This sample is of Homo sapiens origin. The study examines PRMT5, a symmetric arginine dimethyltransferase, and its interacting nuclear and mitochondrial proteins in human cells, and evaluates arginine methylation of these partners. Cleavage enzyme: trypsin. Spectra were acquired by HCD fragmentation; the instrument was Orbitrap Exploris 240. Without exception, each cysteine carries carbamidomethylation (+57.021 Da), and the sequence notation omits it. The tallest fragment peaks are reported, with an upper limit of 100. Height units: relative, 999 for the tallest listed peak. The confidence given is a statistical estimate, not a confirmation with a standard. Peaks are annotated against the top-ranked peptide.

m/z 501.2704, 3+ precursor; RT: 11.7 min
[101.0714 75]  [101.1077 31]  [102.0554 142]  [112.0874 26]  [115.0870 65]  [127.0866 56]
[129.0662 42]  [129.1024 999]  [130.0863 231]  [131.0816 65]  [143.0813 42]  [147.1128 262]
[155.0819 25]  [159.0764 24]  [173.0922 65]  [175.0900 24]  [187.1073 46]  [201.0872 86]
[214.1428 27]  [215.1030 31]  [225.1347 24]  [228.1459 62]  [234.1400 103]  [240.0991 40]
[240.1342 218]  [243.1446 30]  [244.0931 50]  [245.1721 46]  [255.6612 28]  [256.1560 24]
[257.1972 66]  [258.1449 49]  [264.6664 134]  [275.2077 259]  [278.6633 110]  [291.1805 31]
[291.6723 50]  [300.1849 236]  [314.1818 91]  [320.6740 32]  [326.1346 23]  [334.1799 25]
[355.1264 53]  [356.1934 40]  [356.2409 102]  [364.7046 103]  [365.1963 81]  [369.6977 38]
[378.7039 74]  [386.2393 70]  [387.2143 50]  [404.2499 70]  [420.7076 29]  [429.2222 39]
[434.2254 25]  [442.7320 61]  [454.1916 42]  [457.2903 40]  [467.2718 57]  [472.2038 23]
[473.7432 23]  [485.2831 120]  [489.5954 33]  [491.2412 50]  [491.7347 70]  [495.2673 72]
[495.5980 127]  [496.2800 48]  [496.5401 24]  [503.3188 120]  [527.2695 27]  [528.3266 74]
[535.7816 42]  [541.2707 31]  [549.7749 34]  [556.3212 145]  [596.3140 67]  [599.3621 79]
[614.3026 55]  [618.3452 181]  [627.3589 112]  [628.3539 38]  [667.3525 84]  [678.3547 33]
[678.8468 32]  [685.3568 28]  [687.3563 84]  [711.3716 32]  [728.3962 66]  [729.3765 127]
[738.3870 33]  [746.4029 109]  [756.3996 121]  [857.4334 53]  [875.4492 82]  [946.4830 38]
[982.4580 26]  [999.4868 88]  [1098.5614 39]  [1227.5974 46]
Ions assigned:
  147.1128 y1 +K
  275.2077 y2 +K
  404.2499 y3 +E
  503.3188 y4 +V
  618.3452 y5 +D
  746.4029 y6 +Q
  875.4492 y7 +E
  946.4830 y8 +A
  473.7432 y8^2
  228.1459 b2 +RA
  356.2409 b3 +K
  485.2831 b4 +E
  243.1446 b4^2
  556.3212 b5 +A
  278.6633 b5^2
  627.3589 b6 +A
  314.1818 b6^2
  756.3996 b7 +E
  378.7039 b7^2
  442.7320 b8^2 +Q
  999.4868 b9 +D
  1098.5614 b10 +V
  549.7749 b10^2
  1227.5974 b11 +E
  614.3026 b11^2
  678.3547 b12^2 +K
  129.1024 y1-H2O
  130.0863 y1-NH3
  257.1972 y2-H2O
  386.2393 y3-H2O
  728.3962 y6-H2O
  729.3765 y6-NH3
  364.7046 y6-H2O^2
  365.1963 y6-NH3^2
  857.4334 y7-H2O
  429.2222 y7-H2O^2
  467.2718 b4-H2O
  234.1400 b4-H2O^2
  738.3870 b7-H2O
  369.6977 b7-H2O^2
  982.4580 b9-NH3
  491.2412 b9-H2O^2
  491.7347 b9-NH3^2
  541.2707 b10-NH3^2
  457.2903 a4
  528.3266 a5
  599.3621 a6
  495.2673 parent-H2O^3
  495.5980 parent-NH3^3
  115.0870 int(AA-CO)
  143.0813 int(AA)
  173.0922 int(EA-CO)
  187.1073 int(DV-CO)
  201.0872 int(EA)
  215.1030 int(DV)
  240.1342 int(KE-H2O)
  244.0931 int(QD)
  258.1449 int(KE)
  472.2038 int(EQDV)
  101.0714 immonium Q
  101.1077 immonium K
  102.0554 immonium E
  112.0874 immonium R-NH3
Peptide call: RAKEAAEQDVEKK
Chance of being right: 0.99
Molecular formula: C62H108N20O23 | Monoisotopic mass: 1500.7896 Da | Explained intensity: 78% | Backbone bonds with an ion: 11 of 12 | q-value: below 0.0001 | Stretches of unproven order: R1-A2